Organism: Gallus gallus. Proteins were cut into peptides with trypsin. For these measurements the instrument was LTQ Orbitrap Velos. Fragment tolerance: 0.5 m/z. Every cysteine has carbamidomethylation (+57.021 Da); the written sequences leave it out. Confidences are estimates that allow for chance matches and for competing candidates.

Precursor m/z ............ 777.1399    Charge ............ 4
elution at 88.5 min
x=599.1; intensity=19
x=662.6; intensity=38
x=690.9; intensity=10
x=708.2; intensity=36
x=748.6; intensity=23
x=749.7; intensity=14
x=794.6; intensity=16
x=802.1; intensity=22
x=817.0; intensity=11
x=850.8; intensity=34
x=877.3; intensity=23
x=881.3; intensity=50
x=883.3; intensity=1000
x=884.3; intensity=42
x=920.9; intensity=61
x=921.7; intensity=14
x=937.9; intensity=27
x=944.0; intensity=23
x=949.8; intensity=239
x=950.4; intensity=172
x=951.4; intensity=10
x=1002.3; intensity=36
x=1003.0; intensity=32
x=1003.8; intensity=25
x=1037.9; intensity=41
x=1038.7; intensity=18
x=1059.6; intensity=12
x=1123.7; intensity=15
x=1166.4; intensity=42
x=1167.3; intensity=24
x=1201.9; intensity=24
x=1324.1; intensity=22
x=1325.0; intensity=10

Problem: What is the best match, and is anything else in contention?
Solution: {"VCSLPFASGLAELGAHWIHGPSEGNPVFR": 0.99}

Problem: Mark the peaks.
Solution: 949.8 is y27(3+), 1003.0 is y28(3+), 1166.4 is y22(2+), 1201.9 is y23(2+)

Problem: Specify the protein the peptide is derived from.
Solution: Peroxisomal N(1)-acetyl-spermine/spermidine oxidase (PAOX, A0A8V0ZQU7), residues 45 to 73.

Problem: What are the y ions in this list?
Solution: y22, y23, y27 and y28.